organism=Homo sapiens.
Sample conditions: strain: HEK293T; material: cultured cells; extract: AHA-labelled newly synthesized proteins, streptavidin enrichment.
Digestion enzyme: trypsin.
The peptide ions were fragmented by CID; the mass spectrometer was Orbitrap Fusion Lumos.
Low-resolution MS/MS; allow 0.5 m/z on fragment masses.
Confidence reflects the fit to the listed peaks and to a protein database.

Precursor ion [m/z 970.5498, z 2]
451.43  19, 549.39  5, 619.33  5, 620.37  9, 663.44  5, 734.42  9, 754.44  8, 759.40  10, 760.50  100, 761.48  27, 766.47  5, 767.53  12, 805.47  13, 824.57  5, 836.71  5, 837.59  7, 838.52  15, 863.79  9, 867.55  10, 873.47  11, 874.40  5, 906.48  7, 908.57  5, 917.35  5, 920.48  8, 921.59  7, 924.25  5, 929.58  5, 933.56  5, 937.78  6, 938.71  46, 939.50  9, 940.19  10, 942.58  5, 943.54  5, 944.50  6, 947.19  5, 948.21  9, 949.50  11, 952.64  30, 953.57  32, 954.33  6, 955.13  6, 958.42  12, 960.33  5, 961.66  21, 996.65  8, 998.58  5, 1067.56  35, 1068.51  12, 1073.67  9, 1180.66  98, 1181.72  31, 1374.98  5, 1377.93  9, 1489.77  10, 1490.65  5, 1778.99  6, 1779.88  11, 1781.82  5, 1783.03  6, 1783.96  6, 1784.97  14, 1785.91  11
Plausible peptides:
  [TMTpro]-YSQAIEALPPDK[TMTpro] - very strong
Mods: a TMTpro tag on the N-terminus and a TMTpro tag on K12
Elemental formula: C76[13C]14H144N16[15N]4O26
Calculated mass: 1939.0912 Da
Precursor mass error: -3.2 ppm
Share of listed intensity explained: 51%
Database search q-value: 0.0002
Protein match: Dual specificity protein kinase TTK (TTK, P33981)
Residues: 91-102
Species: Homo sapiens
Order taken from the database: Y1-A4, P10-D11
Marked peaks: y1 = 451.43, y2-NH3 = 549.39, y9-H2O²⁺ = 620.37, y3 = 663.44, b4 = 754.44, y4 = 760.50, y4 iso1 = 761.48, b5 = 867.55, y5 = 873.47, y5 iso1 = 874.40, y6 = 944.50, prec-H2O²⁺ = 961.66, b6 = 996.65, b7 = 1067.56, b7 iso1 = 1068.51, y7 = 1073.67, b8 = 1180.66, b8 iso1 = 1181.72, b11 = 1489.77, b11 iso1 = 1490.65